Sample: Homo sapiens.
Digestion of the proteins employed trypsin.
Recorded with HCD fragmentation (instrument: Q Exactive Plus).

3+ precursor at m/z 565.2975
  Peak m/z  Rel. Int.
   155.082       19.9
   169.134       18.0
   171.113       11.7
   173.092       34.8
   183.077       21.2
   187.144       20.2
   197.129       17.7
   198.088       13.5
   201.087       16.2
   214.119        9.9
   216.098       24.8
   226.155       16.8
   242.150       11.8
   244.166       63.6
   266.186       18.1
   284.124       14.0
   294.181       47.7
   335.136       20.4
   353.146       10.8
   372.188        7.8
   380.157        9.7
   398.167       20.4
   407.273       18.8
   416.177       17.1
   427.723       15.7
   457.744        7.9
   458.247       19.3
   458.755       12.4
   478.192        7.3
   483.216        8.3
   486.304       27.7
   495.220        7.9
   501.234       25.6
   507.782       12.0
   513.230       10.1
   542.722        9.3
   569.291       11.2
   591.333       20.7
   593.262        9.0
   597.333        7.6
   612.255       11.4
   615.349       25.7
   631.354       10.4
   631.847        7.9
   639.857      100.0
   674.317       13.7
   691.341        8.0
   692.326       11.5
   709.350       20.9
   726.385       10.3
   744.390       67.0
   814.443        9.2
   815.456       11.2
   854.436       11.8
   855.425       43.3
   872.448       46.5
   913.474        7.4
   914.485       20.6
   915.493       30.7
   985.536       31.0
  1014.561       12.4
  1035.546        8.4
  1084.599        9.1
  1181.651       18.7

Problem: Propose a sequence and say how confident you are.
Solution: EATNPPVIQEEK[+114.0429]PK (very strong, 99%)

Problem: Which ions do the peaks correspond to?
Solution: 244.166 [y2], 486.304 [y3], 615.349 [y4], 744.390 [y5], 872.448 [y6], 985.536 [y7], 1084.599 [y8], 1181.651 [y9], 591.333 [y9^2], 639.857 [y10^2], 201.087 [b2], 416.177 [b4], 513.230 [b5], 709.350 [b7], 226.155 [y2-H2O], 597.333 [y4-H2O], 726.385 [y5-H2O], 854.436 [y6-H2O], 855.425 [y6-NH3], 427.723 [y6-H2O^2], 183.077 [b2-H2O], 284.124 [b3-H2O], 398.167 [b4-H2O], 495.220 [b5-H2O], 593.262 [b6-NH3], 691.341 [b7-H2O], 692.326 [b7-NH3], 173.092 [a2], 169.134 [internal PV-CO], 197.129 [internal PV], 198.088 [internal TN-H2O], 216.098 [internal TN], 242.150 [internal IQ], 294.181 [internal PPV], 372.188 [internal EK[+114.0429]], 483.216 [internal EEK[+114.0429]-H2O], 501.234 [internal EEK[+114.0429]]